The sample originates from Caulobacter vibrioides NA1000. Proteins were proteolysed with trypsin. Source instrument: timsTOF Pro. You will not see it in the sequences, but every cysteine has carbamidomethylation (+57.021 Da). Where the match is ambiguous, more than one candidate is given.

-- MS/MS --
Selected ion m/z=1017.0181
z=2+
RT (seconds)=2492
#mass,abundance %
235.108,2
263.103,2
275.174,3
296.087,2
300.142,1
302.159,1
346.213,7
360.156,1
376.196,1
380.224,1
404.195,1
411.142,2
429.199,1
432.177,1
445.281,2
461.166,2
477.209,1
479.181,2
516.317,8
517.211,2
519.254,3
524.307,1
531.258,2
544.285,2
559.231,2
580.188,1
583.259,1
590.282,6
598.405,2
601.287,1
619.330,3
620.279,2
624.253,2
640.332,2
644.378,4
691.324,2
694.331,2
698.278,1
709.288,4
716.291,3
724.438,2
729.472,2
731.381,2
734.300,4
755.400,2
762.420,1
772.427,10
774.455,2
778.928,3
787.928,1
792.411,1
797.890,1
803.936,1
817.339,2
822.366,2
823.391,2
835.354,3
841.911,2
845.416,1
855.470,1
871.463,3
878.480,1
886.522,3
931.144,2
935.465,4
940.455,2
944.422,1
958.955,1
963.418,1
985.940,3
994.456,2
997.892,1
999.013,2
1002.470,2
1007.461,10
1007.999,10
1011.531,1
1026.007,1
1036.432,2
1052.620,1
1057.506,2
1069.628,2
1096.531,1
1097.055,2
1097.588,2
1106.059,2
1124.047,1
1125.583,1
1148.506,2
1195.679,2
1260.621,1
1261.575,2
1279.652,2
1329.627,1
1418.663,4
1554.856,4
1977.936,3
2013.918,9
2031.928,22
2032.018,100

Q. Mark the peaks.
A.
275.174,y3
346.213,y4
445.281,y5
516.317,y6
644.378,y7
772.427,y8
1069.628,y11
1554.856,y16
263.103,b2
479.181,b4
734.300,b7
835.354,b8
1148.506,b11
1261.575,b12
755.400,y8-NH3
1052.620,y11-NH3
461.166,b4-H2O
716.291,b7-H2O
817.339,b8-H2O
235.108,a2
1007.999,p-H2O++

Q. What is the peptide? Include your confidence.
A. FDQ(deam)SPSATEALLQQAVAAGK (confidence 0.95)

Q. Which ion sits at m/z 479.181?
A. The m/z 479.181 peak is b4, meaning the first 4 residues (FDQS), charge 1+.

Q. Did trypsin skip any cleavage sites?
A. It has none.

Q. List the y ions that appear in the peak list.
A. y3, y4, y5, y6, y7, y8, y11 and y16.